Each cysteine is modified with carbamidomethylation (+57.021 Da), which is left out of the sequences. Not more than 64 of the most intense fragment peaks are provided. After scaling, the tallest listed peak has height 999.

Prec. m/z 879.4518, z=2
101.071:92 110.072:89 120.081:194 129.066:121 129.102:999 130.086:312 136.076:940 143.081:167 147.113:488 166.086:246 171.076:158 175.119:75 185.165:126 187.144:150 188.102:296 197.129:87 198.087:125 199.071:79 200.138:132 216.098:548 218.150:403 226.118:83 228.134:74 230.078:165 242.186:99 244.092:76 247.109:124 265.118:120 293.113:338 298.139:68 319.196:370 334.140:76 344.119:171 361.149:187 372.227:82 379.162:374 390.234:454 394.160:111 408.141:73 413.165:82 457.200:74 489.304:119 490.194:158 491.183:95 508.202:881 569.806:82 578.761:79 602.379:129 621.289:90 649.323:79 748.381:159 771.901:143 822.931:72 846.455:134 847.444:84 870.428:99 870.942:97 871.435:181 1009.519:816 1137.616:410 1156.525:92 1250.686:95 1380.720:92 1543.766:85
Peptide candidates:
1) NTYEIKYEDLVATAK, probability 0.99
Modified residues: none
Calculated mass: 1756.8883 Da
Precursor mass error: +0.4 ppm
Explained intensity: 74%
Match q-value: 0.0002
Protein: Apolipoprotein Bb, tandem duplicate 1 isoform X1 (apobb.1, A0A8M2B7H0)
Taxon: Danio rerio
Neutral mass: 1756.889 Da
Marked peaks: y1 at 147.113, y2 at 218.150, y3 at 319.196, y4 at 390.234, y5 at 489.304, y8 at 846.455, y9 at 1009.519, y10 at 1137.616, y11 at 1250.686, y13(2+) at 771.901, b2 at 216.098, b3 at 379.162, b4 at 508.202, b5 at 621.289, b9 at 1156.525, b9(2+) at 578.761, y1-H2O at 129.102, y1-NH3 at 130.086, y2-H2O at 200.138, y4-H2O at 372.227, b2-H2O at 198.087, b2-NH3 at 199.071, b3-H2O at 361.149, b4-H2O at 490.194, b4-NH3 at 491.183, a2 at 188.102, parent-NH3(2+) at 870.942, int IK at 242.186, int TY-H2O at 247.109, int TY at 265.118, int YE at 293.113, int TYE at 394.160, int YED at 408.141, immonium Y at 136.076

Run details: Species of origin: Danio rerio. Sample details: material: larval heads. Proteolysis was carried out with trypsin. Mass spectrometer used: Q Exactive. The software merged each recognised isotope cluster into one peak at charge 1.